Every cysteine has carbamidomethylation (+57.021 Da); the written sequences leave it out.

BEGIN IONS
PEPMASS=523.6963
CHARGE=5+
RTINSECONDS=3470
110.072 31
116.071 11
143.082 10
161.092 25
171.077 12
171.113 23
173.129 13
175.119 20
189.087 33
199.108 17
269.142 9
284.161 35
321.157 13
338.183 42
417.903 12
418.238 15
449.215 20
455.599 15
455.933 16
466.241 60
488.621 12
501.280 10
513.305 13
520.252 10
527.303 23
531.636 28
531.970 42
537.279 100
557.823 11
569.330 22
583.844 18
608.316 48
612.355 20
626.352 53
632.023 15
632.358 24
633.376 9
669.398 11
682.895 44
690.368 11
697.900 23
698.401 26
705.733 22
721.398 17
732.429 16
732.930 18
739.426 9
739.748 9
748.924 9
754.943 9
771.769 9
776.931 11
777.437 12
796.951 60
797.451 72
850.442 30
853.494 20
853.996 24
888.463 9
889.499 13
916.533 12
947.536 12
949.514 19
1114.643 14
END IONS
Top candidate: TSLPTPLRAHDILHLVELAAQYR 0.99
Precursor error: +2.3 ppm; Source protein: 8-oxo-dGDP phosphatase NUDT18 (NUDT18, Q6ZVK8); Location: 148-170; Measured neutral mass: 2613.445 Da; Order taken from the database: T1-S2, P4-T5, P6-H14
Peak labels: 110.072 -> imm(H), 143.082 -> internal AA, 161.092 -> a2, 171.077 -> b2-H2O, 171.113 -> internal PT-CO, 175.119 -> y1, 189.087 -> b2, 199.108 -> internal PT, 269.142 -> y4^2, 284.161 -> b3-H2O, 321.157 -> y2-NH3, 338.183 -> y2, 449.215 -> y3-NH3, 466.241 -> y3, 520.252 -> y4-NH3, 537.279 -> y4, 608.316 -> y5, 632.023 -> b17^3, 632.358 -> b17^3 M+1, 690.368 -> internal PLRAHD, 705.733 -> y18^3, 721.398 -> y6, 771.769 -> y20^3, 776.931 -> b14^2, 777.437 -> b14^2 M+1, 850.442 -> y7, 947.536 -> b17^2, 949.514 -> y8

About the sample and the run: This one is from Homo sapiens. The enzyme used for digestion was trypsin. Fragmentation mode: HCD.